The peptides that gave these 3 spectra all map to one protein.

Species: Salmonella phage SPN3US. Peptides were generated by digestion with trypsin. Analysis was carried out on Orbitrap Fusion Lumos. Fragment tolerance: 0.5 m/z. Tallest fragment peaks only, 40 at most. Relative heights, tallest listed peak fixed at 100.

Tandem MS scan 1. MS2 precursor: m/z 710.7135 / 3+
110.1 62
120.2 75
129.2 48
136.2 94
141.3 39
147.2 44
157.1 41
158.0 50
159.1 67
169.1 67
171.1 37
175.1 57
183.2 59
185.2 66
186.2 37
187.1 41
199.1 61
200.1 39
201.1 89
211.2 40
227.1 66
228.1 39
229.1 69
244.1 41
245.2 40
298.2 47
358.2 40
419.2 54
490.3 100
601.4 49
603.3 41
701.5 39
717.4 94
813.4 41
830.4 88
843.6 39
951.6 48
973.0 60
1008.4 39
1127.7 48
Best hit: NAWQRPYLDGVLNIAPFR
Confidence: 0.99
Peak annotations: 120.2 is immonium F, 136.2 is immonium Y, 157.1 is y1-H2O, 158.0 is a2, 159.1 is immonium W, 175.1 is y1, 419.2 is y3, 490.3 is y4, 601.4 is b10 2+, 603.3 is y5, 717.4 is y6, 830.4 is y7, 973.0 is y16 2+, 1008.4 is y17 2+

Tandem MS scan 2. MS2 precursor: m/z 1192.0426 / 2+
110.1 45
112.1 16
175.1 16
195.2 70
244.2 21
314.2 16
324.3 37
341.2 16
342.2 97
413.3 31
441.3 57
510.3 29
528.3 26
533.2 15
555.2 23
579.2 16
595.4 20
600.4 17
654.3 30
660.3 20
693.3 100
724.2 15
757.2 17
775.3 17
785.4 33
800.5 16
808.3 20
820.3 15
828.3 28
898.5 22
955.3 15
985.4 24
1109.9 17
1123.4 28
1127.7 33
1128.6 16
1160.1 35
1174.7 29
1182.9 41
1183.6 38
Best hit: HGFVSSGLLSNNSQFDC(+57.02)RDDK
Confidence: 0.99
Peak annotations: 195.2 is b2, 244.2 is y2-H2O, 314.2 is a3, 324.3 is b3-H2O, 342.2 is b3, 413.3 is a4, 441.3 is b4, 510.3 is b5-H2O, 528.3 is b5, 533.2 is y4, 654.3 is b7-H2O, 693.3 is y5, 785.4 is b8, 808.3 is y6, 898.5 is b9, 955.3 is y7, 985.4 is b10, 1123.4 is y20 2+, 1182.9 is precursor-H2O 2+

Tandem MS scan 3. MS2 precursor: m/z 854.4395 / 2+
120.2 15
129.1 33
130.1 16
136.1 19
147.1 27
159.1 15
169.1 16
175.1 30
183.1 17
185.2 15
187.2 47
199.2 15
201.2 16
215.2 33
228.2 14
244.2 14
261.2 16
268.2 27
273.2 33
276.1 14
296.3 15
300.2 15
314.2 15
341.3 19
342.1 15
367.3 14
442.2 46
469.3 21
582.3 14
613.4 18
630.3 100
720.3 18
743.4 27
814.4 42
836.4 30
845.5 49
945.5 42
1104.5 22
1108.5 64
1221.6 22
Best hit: TLSGQIYMAIPQTER
Confidence: 0.99
Peak annotations: 136.1 is immonium Y, 175.1 is y1, 187.2 is a2, 215.2 is b2, 341.3 is b4-H2O, 469.3 is b5-H2O, 582.3 is b6-H2O, 630.3 is y5, 743.4 is y6, 814.4 is y7, 845.5 is precursor-H2O 2+, 945.5 is y8, 1108.5 is y9, 1221.6 is y10

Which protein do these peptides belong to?
Putative virion structural protein 25 (SPN3US_0258, G5DF01).

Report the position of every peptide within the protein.
NAWQRPYLDGVLNIAPFR (12-29), TLSGQIYMAIPQTER (111-125), HGFVSSGLLSNNSQFDCRDDK (625-645).

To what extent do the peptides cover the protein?
Covered: 54 of 837 residues = 6%.